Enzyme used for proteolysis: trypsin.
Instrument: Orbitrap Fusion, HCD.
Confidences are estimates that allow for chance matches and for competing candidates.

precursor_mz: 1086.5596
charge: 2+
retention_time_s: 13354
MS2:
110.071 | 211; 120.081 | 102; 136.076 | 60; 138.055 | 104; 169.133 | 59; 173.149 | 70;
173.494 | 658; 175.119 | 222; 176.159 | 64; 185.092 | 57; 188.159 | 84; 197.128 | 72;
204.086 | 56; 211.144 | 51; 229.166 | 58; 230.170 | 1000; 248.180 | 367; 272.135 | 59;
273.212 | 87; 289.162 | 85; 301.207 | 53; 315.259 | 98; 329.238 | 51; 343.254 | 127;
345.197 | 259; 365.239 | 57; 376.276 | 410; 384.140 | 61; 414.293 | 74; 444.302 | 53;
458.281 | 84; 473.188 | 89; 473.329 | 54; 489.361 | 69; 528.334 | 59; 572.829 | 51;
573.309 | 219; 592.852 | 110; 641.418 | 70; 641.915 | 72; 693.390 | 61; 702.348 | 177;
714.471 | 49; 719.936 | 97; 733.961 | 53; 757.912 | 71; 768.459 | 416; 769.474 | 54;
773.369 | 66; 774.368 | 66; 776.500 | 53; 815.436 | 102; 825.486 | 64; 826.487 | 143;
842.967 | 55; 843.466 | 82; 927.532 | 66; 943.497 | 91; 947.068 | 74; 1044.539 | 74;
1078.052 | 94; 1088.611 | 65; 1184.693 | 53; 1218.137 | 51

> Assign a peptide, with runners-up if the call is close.
[+229.1629]-DLN[+0.9840]ELQTLIEAHFENR
ID confidence: 0.99
Alternatives: none in contention

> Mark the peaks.
110.071 H immonium, 120.081 F immonium, 175.119 y1, 230.170 cleaved tag, 272.135 y2-NH3, 289.162 y2, 345.197 b1, 458.281 b2, 573.309 b3, 702.348 b4, 773.369 y6, 774.368 y6 13C, 815.436 b5, 943.497 b6, 1044.539 b7, 1078.052 parent-NH3++

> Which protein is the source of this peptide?
Troponin T, cardiac muscle (Tnnt2, H8WGD3), residues 108 to 123.

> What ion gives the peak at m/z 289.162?
That's y2 at m/z 289.162, in other words the last 2 residues (NR), charge 1+.

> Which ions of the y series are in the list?
y1, y2 and y6.

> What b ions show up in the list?
b1, b2, b3, b4, b5, b6 and b7.